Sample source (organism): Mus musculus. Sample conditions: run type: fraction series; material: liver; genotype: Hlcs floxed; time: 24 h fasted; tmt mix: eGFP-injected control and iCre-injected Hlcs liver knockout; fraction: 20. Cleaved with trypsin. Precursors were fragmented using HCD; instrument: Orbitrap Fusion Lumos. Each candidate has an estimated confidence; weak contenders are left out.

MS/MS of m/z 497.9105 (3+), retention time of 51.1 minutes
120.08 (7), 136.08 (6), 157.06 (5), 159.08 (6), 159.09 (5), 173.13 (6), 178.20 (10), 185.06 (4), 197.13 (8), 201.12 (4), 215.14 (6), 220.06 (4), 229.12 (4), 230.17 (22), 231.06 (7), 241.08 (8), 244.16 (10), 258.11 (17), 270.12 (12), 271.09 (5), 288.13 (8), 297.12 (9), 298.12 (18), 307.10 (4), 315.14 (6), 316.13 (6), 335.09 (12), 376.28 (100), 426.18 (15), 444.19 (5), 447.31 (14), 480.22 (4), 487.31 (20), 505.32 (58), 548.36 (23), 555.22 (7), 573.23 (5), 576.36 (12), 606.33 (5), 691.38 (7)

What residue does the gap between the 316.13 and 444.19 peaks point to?
The gap is 128.06, which matches glutamine (Q), residue mass 128.06.

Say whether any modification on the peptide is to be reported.
Yes, specifically a TMT 6/10/11-plex tag on K10.

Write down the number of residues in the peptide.
10 residues in total.

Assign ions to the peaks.
376.28 is y1+ +K[TMT6plex], 505.32 is y2+ +E, 576.36 is y3+ +A, 691.38 is y4+ +D, 316.13 is b2+ +EW, 444.19 is b3+ +Q, 573.23 is b4+ +E, 487.31 is y2-H2O+, 244.16 is y2-H2O++, 298.12 is b2-H2O+, 426.18 is b3-H2O+, 555.22 is b4-H2O+, 288.13 is a2+, 201.12 is LD-CO internal, 229.12 is LD internal, 231.06 is DD internal, 258.11 is QE internal, 315.14 is WQ internal, 159.09 is Imm-W, 230.17 is cleaved tag

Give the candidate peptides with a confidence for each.
EWQELDDAEK[TMT6plex], 99%